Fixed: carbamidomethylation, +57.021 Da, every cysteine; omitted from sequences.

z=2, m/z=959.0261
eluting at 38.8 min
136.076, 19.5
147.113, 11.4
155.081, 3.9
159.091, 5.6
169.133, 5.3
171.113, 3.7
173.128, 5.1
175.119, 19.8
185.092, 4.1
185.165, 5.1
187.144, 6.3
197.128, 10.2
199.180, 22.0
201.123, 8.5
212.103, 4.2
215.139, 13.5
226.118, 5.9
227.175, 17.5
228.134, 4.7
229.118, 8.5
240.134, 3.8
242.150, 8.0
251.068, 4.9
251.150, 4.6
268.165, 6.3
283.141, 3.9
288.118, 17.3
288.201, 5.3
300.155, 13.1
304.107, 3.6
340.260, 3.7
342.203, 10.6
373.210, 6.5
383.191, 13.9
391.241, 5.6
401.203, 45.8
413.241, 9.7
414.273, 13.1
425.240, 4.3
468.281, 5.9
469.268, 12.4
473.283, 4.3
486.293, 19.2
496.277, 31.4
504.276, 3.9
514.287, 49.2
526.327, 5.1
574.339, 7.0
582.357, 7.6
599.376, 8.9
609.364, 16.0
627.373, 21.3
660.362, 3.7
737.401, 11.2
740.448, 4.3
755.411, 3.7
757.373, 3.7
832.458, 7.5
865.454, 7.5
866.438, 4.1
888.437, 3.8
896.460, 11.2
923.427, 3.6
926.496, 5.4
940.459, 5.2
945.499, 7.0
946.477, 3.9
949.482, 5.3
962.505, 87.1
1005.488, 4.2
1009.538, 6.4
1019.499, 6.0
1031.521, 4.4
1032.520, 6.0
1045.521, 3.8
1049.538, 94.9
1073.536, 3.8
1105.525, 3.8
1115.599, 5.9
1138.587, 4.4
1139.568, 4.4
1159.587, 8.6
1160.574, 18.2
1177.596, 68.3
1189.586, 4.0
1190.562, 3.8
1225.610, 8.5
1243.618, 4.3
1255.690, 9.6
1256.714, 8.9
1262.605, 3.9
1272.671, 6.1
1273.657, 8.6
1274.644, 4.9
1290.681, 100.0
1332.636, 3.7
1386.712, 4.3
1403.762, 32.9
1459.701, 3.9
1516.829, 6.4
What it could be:
* LTADLILQSPQYTNALR: 99%
Modified residues: none
Chemical formula: C85H141N23O27
Theoretical neutral mass: 1916.0367 Da
Cleavages seen: 12 of 16
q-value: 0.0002
Observed mass: 1916.038 Da
Annotation:
m/z 175.119: y1
m/z 288.201: y2
m/z 473.283: y4
m/z 737.401: y6
m/z 865.454: y7
m/z 962.505: y8
m/z 1049.538: y9
m/z 1177.596: y10
m/z 1290.681: y11
m/z 1403.762: y12
m/z 215.139: b2
m/z 401.203: b4
m/z 514.287: b5
m/z 627.373: b6
m/z 740.448: b7
m/z 1031.521: y9-18
m/z 1032.520: y9-17
m/z 1159.587: y10-18
m/z 1160.574: y10-17
m/z 1272.671: y11-18
m/z 1273.657: y11-17
m/z 197.128: b2-18
m/z 268.165: b3-18
m/z 383.191: b4-18
m/z 496.277: b5-18
m/z 609.364: b6-18
m/z 187.144: a2
m/z 373.210: a4
m/z 486.293: a5
m/z 599.376: a6
m/z 185.092: int. SP
m/z 199.180: int. LI-28
m/z 201.123: int. DL-28
m/z 226.118: int. PQ
m/z 227.175: int. LI
m/z 229.118: int. DL
m/z 242.150: int. LQ
m/z 288.118: int. TAD
m/z 300.155: int. ADL
m/z 340.260: int. LIL
m/z 342.203: int. DLI
m/z 413.241: int. ADLI
m/z 136.076: imm. Y

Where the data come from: The sample was prepared from Pocillopora acuta. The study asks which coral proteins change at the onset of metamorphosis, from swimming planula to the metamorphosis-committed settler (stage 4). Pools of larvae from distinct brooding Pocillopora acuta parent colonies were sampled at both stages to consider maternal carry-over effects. Sample conditions: material: whole larvae (pool of 10); time: stage 4 settler. Protease: trypsin. Fragmentation by HCD; spectra measured on Q Exactive HF.